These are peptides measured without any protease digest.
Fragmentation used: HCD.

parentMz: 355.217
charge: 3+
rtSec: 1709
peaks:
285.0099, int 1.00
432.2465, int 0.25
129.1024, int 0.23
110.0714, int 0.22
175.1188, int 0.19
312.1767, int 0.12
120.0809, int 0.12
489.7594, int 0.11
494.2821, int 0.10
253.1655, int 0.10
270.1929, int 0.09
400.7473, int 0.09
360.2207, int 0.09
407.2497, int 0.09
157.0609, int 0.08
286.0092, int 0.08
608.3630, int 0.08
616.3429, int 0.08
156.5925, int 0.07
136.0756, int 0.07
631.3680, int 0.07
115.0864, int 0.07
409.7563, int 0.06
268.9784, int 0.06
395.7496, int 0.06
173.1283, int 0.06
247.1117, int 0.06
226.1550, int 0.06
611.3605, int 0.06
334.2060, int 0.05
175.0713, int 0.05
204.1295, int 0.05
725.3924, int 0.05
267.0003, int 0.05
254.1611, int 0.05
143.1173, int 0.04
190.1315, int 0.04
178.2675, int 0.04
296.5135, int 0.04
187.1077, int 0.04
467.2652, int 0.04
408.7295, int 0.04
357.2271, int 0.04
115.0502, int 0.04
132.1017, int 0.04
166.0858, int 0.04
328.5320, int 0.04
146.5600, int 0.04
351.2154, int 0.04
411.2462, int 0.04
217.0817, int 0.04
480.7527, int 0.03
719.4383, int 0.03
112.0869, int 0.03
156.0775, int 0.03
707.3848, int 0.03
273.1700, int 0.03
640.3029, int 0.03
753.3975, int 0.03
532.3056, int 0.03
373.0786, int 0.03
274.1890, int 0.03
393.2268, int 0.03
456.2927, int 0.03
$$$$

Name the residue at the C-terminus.
Leucine or isoleucine, written L/I.

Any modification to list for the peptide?
Nope.

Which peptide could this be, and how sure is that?
IRHSPKVNL (0.99)

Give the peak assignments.
imm. H at 110.0714; imm. R-NH3 at 112.0869; y1+ at 132.1017; b3++ at 204.1295; b2-NH3+ at 253.1655; b2+ at 270.1929; b6-H2O++ at 351.2154; b6++ at 360.2207; b7-H2O++ at 400.7473; b3+ at 407.2497; b7++ at 409.7563; y8-NH3++ at 467.2652; b4+ at 494.2821; b6+ at 719.4383

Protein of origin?
F-box/LRR-repeat protein 3 (FBXL3, Q9UKT7), residues 281 to 289.

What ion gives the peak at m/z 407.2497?
m/z 407.2497 is assigned as b3+, that is, the first 3 residues (IRH), charge 1+.